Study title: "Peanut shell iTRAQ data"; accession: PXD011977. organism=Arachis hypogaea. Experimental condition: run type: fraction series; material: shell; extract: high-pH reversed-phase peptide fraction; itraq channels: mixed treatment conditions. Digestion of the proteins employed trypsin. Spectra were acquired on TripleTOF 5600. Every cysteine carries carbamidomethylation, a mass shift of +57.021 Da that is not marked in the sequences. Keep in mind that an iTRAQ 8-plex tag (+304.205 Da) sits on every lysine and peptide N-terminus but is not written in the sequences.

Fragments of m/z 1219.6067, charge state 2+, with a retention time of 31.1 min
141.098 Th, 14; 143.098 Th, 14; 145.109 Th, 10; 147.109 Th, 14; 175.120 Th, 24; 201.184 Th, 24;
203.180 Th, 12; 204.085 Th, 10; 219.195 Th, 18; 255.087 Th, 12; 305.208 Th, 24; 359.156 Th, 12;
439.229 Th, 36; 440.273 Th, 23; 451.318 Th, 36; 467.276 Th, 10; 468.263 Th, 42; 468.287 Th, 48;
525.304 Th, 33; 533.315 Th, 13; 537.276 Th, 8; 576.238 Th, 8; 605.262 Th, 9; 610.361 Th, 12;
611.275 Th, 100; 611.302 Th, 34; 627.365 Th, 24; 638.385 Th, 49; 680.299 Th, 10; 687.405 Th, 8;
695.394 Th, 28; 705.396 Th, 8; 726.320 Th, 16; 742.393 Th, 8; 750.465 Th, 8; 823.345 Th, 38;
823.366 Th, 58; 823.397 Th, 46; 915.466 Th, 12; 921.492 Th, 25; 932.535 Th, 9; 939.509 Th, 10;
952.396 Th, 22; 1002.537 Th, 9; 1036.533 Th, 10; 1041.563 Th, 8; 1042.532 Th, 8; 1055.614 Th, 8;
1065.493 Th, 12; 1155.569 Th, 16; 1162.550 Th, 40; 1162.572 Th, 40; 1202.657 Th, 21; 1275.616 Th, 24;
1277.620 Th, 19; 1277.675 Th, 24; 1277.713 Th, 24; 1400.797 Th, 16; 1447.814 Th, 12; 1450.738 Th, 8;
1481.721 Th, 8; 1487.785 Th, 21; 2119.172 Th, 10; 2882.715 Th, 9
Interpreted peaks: y5 = 611.275, b3 = 638.385, y3 = 439.229, b2 = 525.304, b4 = 695.394, b6 = 921.492, b9 = 1277.675, y1 = 175.120, a1 = 440.273, b11 = 1487.785
Top candidate: YGLGPENELPLEPNGDYTR
Confidence: near certain, 99%
Mods: only the fixed ones; Precursor mass error: -3.3 ppm; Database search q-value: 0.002; Precursor neutral mass: 2437.199 Da